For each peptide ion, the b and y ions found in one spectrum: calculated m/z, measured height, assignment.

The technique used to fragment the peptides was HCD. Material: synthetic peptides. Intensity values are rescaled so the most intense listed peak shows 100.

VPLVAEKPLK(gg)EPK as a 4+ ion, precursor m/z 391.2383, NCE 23
147.1128 1 y1+
197.1284 4 b2+
244.1656 19 y2+
310.2125 8 b3+
373.2082 2 y3+
397.2483 1 b10+++
409.2809 4 b4+
413.2451 8 y6++
418.2468 1 y10+++
440.2625 3 b11+++
455.9415 2 y11+++
488.2924 100 y12+++
541.8138 5 y8++
577.3324 28 y9++
609.3607 1 b6+
615.3461 2 y4+
626.8666 37 y10++
683.4086 13 y11++
825.4828 7 y6+

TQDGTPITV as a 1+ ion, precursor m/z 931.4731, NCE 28
219.1339 15 y2+
230.1135 12 b2+
345.1405 5 b3+
402.1619 4 b4+
429.2708 100 y4+
503.2096 14 b5+
530.3184 4 y5+
600.2624 3 b6+
702.3668 2 y7+
713.3464 9 b7+
814.3941 4 b8+

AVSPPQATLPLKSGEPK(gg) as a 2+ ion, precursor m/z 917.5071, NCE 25
258.1448 1 b3+
358.2085 34 y2+
580.3090 2 b6+
631.3046 2 y5+
651.3461 3 b7+
740.4119 4 y13++
752.3937 3 b8+
759.3995 2 y6+
788.9383 100 y14++
832.4543 26 y15++
865.4778 6 b9+
969.5364 19 y8+
1075.6146 1 b11+
1082.6205 6 y9+
1183.6681 7 y10+
1254.7052 4 y11+
1347.7631 1 b14+
1382.7638 1 y12+
1476.8057 12 b15+
1479.8165 6 y13+
1576.8694 1 y14+

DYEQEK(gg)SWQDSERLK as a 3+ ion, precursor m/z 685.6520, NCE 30
147.1128 5 y1+
260.1969 4 y2+
279.0975 44 b2+
316.6899 6 y5++
374.2034 4 y6++
408.1401 14 b3+
416.2980 8 y3+
438.2327 7 y7++
531.2723 10 y8++
536.1987 4 b4+
545.3406 5 y4+
574.7884 20 y9++
632.3726 27 y5+
665.2413 5 b5+
695.8573 37 y10++
747.3995 48 y6+
760.3786 48 y11++
824.4079 52 y12++
875.4581 29 y7+
888.9292 100 y13++
907.3792 3 b6+
970.4609 3 y14++
994.4113 3 b7+
1061.5375 12 y8+
1148.5695 17 y9+
1390.7074 2 y10+
1519.7500 1 y11+

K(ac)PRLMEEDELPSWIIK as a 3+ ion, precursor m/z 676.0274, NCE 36
147.1128 15 y1+
260.1969 17 y2+
268.1656 1 b2+
269.1790 4 b4++
334.6992 4 b5++
372.2262 22 y6++
373.2809 11 y3+
399.2206 14 b6++
424.2667 7 b3+
463.7419 11 b7++
521.2553 31 b8++
537.3508 16 b4+
559.3602 10 y4+
585.7766 5 b9++
646.3923 19 y5+
668.3912 27 b5+
743.4450 100 y6+
797.4338 33 b6+
856.5291 12 y7+
926.4764 19 b7+
985.5717 4 y8+
1041.5034 76 b8+
1100.5986 4 y9+
1170.5459 75 b9+
1283.6300 8 b10+

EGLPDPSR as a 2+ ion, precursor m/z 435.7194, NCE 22
187.0713 19 b2+
286.1454 100 y5++
300.1554 14 b3+
342.6874 8 y6++
359.2037 34 y3+
474.2307 9 y4+
571.2834 99 y5+
684.3675 1 y6+
741.3890 1 y7+

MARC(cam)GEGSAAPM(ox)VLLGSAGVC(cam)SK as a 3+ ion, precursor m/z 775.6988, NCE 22
147.1128 2 y1+
234.1448 4 y2+
394.1755 11 y3+
439.7237 2 y9++
460.6893 6 b9++
493.2439 5 y4+
496.2079 11 b10++
544.7343 2 b11++
545.7999 1 y11++
550.2654 22 y5+
618.2520 18 b12++
621.3025 13 y6+
667.8440 78 y13++
703.3625 7 y14++
705.2807 1 b6+
708.3345 20 y7+
724.3282 61 b14++
765.3560 100 y8+
780.8702 56 b15++
782.3971 1 y16++
809.3809 16 b16++
849.3342 2 b8+
852.8970 4 b17++
878.4400 51 y9+
888.4155 8 b18++
916.9262 5 b19++
920.3713 7 b9+
966.4604 4 b20++
991.4084 50 b10+
1046.4757 4 b21++
1090.5925 5 y11+
1235.4966 1 b12+
1334.6807 11 y13+

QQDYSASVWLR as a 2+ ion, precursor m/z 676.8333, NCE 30
175.1190 16 y1+
257.1244 11 b2+
288.2030 10 y2+
372.1514 4 b3+
474.2823 29 y3+
573.3508 15 y4+
660.3828 44 y5+
731.4199 52 y6+
818.4519 100 y7+
981.5153 33 y8+
1096.5422 66 y9+
1224.6007 4 y10+

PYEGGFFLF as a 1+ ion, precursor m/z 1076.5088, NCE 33
166.0863 4 y1+
261.1234 79 b2+
279.1703 12 y2+
390.1660 100 b3+
426.2387 3 y3+
447.1874 29 b4+
504.2089 30 b5+
651.2773 81 b6+
798.3457 45 b7+
911.4298 13 b8+